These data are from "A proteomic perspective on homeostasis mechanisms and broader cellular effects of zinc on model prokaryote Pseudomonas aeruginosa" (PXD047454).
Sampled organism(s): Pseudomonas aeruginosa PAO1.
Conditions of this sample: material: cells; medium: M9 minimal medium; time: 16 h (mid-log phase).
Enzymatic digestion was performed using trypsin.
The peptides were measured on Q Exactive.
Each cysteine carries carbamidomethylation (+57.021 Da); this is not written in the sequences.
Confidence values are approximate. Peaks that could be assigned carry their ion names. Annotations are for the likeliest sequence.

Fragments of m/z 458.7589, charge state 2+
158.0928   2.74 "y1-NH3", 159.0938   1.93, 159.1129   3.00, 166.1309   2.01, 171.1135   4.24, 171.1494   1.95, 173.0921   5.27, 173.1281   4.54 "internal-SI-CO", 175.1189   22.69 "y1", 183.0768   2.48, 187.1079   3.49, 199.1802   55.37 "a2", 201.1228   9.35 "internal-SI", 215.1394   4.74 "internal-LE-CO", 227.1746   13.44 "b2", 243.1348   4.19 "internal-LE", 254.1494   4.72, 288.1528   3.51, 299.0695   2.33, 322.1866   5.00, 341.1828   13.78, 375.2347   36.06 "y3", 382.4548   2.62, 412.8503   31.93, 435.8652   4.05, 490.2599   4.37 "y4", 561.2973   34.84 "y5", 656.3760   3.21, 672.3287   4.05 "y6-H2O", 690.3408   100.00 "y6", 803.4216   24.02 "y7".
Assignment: LLEADSIR - 99%
PTMs: none | Elemental formula: C39H69N11O14 | Monoisotopic mass: 915.5025 Da | Mass error: +0.8 ppm | Bond coverage: 6 of 7 | Source protein: Chain-length determining protein (PA0938, Q9I520) | Protein positions: 214-221 | Species: Pseudomonas aeruginosa | Precursor neutral mass: 915.503 Da